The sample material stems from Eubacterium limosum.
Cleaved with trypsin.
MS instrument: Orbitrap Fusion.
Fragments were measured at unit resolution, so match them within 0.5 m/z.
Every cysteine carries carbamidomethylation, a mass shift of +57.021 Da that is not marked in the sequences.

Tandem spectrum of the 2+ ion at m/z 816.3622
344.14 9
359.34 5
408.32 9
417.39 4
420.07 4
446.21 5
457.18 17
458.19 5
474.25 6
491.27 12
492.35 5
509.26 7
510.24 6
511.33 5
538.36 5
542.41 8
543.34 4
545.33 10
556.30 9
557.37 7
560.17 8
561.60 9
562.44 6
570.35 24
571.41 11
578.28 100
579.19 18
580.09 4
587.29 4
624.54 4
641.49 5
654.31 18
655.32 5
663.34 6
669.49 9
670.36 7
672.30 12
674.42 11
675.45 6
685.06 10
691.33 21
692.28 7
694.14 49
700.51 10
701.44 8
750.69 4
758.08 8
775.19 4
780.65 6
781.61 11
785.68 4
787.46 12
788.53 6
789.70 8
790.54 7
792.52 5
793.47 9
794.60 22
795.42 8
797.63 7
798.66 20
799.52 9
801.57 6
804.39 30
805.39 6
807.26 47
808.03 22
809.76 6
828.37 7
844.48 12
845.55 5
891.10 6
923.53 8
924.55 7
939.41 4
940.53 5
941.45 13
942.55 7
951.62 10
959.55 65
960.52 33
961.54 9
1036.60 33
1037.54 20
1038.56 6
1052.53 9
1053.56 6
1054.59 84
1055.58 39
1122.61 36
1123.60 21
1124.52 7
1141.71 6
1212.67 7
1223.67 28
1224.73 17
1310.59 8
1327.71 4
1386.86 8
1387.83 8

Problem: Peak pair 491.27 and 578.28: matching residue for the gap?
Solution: That is a gap of 87.01, so it matches serine (S) (residue mass 87.03).

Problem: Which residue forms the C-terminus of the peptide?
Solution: Asparagine, symbol N.

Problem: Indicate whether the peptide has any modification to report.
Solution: Nope.

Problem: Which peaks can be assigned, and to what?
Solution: y4 (420.07), y5-NH3 (474.25), y5 (491.27), y5 M+1 (492.35), y6-H2O (560.17), y6 (578.28), y6 M+1 (579.19), b7-H2O (663.34), y7 (691.33), y7 M+1 (692.28), y8 (804.39), y8 M+1 (805.39), precursor-H2O²⁺ (807.26), b8 (828.37), b9-H2O (923.53), b9 (941.45), b9 M+1 (942.55), y9 (951.62), b10-H2O (1036.60), y10 (1052.53), y10 M+1 (1053.56), b10 (1054.59), b10 M+1 (1055.58), b11 (1141.71), b12 (1212.67), y12 (1223.67), y12 M+1 (1224.73), b13 (1327.71)

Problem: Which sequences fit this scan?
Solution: GTYSGNTFLISADDGN (confident)

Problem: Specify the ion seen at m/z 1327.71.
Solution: It is b13 at m/z 1327.71: the first 13 residues (GTYSGNTFLISAD), charge 1+.

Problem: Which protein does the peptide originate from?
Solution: Nucleoside triphosphate pyrophosphohydrolase (B2M23_20685, A0AAC9QYY3), residues 91 to 106.

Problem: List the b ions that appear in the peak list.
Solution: b8, b9, b10, b11, b12 and b13.